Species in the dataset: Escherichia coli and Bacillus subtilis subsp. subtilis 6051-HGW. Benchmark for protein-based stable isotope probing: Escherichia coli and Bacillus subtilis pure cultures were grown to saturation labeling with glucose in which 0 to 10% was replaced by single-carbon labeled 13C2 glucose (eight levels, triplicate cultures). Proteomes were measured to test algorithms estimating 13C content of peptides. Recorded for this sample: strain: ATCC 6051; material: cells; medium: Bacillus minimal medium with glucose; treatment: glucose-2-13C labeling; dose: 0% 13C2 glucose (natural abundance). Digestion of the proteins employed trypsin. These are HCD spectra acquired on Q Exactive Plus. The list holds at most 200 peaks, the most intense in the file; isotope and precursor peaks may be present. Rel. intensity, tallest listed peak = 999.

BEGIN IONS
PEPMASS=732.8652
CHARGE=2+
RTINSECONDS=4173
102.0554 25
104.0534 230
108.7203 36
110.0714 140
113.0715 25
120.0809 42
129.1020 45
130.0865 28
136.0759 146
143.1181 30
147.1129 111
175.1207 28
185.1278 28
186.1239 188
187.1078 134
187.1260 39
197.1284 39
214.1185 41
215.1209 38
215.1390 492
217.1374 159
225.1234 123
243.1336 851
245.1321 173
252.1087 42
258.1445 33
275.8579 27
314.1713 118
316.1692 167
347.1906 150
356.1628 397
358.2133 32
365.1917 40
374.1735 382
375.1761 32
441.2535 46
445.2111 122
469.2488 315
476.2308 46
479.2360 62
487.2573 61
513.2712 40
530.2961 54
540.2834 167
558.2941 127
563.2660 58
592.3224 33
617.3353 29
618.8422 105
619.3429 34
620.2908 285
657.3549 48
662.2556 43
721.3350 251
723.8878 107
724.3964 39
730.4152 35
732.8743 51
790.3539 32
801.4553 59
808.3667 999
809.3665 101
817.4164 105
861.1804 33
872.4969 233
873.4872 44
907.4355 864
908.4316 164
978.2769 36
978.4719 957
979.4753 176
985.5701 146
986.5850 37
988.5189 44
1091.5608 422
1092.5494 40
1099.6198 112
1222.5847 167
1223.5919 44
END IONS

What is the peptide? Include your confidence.
ELMLAVSTGSEAEK [very high]

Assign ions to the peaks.
102.0554 [a1]; 104.0534 [immonium M]; 129.1020 [y1-H2O]; 130.0865 [y1-NH3]; 147.1129 [y1]; 185.1278 [internal LA]; 187.1078 [internal VS]; 215.1390 [a2]; 217.1374 [internal LM-CO]; 225.1234 [b2-H2O]; 243.1336 [b2]; 245.1321 [internal LM]; 258.1445 [y2-H2O]; 316.1692 [internal MLA]; 347.1906 [y3]; 356.1628 [b3-H2O]; 358.2133 [internal LML]; 374.1735 [b3]; 375.1761 [b3 13C]; 445.2111 [y9-H2O++]; 469.2488 [b4-H2O]; 476.2308 [y4]; 487.2573 [b4]; 530.2961 [a5]; 540.2834 [b5-H2O]; 558.2941 [b5]; 563.2660 [y5]; 620.2908 [y6]; 721.3350 [y7]; 790.3539 [y8-H2O]; 808.3667 [y8]; 809.3665 [y8 13C]; 907.4355 [y9]; 908.4316 [y9 13C]; 978.4719 [y10]; 979.4753 [y10 13C]; 1091.5608 [y11]; 1222.5847 [y12]; 1223.5919 [y12 13C]

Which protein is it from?
General stress protein 14 (ywrO, P80871, Bacillus subtilis), residues 100 to 113.

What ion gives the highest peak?
m/z 808.3667 is identified as y8, representing the last 8 residues (STGSEAEK), charge 1+.

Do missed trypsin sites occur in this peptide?
None present.

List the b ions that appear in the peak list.
b2, b3, b4 and b5.